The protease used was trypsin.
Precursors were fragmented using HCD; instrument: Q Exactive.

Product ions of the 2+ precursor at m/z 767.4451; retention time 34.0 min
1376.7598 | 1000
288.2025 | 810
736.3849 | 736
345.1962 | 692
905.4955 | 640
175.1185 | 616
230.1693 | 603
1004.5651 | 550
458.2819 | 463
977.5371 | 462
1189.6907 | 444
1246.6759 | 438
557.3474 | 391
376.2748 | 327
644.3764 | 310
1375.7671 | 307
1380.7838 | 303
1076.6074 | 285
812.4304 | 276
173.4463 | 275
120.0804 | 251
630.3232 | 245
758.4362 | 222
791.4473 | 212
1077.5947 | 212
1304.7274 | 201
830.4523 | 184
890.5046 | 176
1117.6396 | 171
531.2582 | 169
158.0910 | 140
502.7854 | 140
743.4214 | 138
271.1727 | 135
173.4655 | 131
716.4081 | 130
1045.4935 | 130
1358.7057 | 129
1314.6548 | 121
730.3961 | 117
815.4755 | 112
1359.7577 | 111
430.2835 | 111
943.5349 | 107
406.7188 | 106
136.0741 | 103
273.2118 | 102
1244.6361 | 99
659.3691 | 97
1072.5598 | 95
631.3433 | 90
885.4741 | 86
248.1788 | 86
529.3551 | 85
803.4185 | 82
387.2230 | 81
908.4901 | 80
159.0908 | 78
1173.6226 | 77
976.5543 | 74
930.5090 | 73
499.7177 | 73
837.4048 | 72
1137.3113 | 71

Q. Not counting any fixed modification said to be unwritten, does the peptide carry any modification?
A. Reportable modification: yes; a TMT 6/10/11-plex tag on the N-terminus.

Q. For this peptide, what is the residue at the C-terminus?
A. Arginine, symbol R.

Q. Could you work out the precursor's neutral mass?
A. 1532.876 Da, calculated as (m/z − 1.00728) × 2.

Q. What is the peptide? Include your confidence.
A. {"[TMT6plex]-DLVSFNVLEIR": "very high"}

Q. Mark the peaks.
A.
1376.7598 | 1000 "none"
288.2025 | 810 "y_2"
736.3849 | 736 "none"
345.1962 | 692 "b_1"
905.4955 | 640 "b_6"
175.1185 | 616 "y_1"
230.1693 | 603 "tag ion"
1004.5651 | 550 "b_7"
458.2819 | 463 "b_2"
977.5371 | 462 "y_8"
1189.6907 | 444 "y_10"
1246.6759 | 438 "b_9"
557.3474 | 391 "b_3"
376.2748 | 327 "none"
644.3764 | 310 "b_4"
1375.7671 | 307 "none"
1380.7838 | 303 "none"
1076.6074 | 285 "y_9"
812.4304 | 276 "none"
173.4463 | 275 "none"
120.0804 | 251 "immonium F"
630.3232 | 245 "none"
758.4362 | 222 "parent-H2O 2+"
791.4473 | 212 "b_5"
1077.5947 | 212 "none"
1304.7274 | 201 "none"
830.4523 | 184 "none"
890.5046 | 176 "y_7"
1117.6396 | 171 "b_8"
531.2582 | 169 "none"
158.0910 | 140 "y_1-NH3"
502.7854 | 140 "none"
743.4214 | 138 "none"
271.1727 | 135 "y_2-NH3"
173.4655 | 131 "none"
716.4081 | 130 "none"
1045.4935 | 130 "none"
1358.7057 | 129 "none"
1314.6548 | 121 "none"
730.3961 | 117 "none"
815.4755 | 112 "none"
1359.7577 | 111 "b_10"
430.2835 | 111 "a_2"
943.5349 | 107 "none"
406.7188 | 106 "none"
136.0741 | 103 "none"
273.2118 | 102 "none"
1244.6361 | 99 "none"
659.3691 | 97 "none"
1072.5598 | 95 "none"
631.3433 | 90 "none"
885.4741 | 86 "none"
248.1788 | 86 "none"
529.3551 | 85 "a_3"
803.4185 | 82 "none"
387.2230 | 81 "none"
908.4901 | 80 "none"
159.0908 | 78 "none"
1173.6226 | 77 "none"
976.5543 | 74 "none"
930.5090 | 73 "none"
499.7177 | 73 "none"
837.4048 | 72 "none"
1137.3113 | 71 "none"

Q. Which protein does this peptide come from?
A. Alpha-L-fucosidase 1 (FUC1, Q8GW72), residues 398 to 408; the same sequence is also encoded elsewhere (other genes: 2).

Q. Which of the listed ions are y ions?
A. y1, y2, y7, y8, y9 and y10.

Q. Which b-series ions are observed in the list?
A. b1, b2, b3, b4, b5, b6, b7, b8, b9 and b10.